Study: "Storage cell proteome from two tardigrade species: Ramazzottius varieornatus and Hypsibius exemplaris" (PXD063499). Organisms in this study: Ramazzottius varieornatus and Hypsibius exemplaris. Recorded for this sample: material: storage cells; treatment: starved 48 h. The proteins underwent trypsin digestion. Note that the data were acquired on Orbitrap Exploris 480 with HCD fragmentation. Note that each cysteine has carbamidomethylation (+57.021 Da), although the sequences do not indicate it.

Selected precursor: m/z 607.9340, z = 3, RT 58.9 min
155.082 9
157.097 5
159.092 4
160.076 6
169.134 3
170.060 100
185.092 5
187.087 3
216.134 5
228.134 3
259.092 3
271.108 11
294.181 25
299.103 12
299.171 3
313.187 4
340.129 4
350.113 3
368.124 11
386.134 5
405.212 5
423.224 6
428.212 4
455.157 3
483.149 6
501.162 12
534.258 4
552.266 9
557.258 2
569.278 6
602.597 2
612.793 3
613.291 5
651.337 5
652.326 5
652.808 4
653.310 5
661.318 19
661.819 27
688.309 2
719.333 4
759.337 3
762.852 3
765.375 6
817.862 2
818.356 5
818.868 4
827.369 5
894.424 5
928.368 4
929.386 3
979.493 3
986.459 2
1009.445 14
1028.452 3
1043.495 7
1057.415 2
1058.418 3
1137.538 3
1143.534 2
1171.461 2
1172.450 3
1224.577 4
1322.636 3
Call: none found